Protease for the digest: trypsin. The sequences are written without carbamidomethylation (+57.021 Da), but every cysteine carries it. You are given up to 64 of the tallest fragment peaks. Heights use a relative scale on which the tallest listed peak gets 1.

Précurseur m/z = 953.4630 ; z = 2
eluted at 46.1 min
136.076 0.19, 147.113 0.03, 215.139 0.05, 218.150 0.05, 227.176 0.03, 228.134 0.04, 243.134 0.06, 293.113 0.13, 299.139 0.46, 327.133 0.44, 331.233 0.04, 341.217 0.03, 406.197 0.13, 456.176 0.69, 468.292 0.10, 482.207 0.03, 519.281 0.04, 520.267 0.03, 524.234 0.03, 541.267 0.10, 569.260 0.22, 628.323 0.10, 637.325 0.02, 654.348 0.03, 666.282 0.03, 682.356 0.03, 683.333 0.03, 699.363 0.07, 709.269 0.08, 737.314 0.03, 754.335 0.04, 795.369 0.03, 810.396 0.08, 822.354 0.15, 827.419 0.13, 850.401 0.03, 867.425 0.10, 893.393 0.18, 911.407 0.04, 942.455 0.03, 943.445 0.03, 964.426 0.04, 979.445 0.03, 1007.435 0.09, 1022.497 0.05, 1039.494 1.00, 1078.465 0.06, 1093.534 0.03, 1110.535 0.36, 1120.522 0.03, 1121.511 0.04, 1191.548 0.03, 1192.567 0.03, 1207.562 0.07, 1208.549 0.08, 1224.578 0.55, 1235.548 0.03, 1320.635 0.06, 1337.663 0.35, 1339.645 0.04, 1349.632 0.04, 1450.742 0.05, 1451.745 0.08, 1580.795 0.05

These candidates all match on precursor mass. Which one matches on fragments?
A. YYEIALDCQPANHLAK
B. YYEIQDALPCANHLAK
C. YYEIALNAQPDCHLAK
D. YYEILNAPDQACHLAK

The answer is D. Matches among the b and y ions: 9 for A, 10 for B, 12 for C and 17 for D.

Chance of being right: 99%
Assignments: immonium Y (136.076), y1+ (147.113), EI-CO internal (215.139), y2+ (218.150), IL internal (227.176), LN internal (228.134), EI internal (243.134), YE internal (293.113), a2+ (299.139), b2+ (327.133), y3+ (331.233), ILN internal (341.217), YEI internal (406.197), b3+ (456.176), y4+ (468.292), YEIL internal (519.281), a4+ (541.267), b4+ (569.260), y5+ (628.323), y6+ (699.363), PDQACH internal (709.269), y7-NH3+ (810.396), y7+ (827.419), b7-NH3+ (850.401), b7+ (867.425), y9+ (1039.494), y10+ (1110.535), b10+ (1207.562), y11+ (1224.578), y12-NH3+ (1320.635), y12+ (1337.663), y13+ (1450.742), y13+ 13C (1451.745)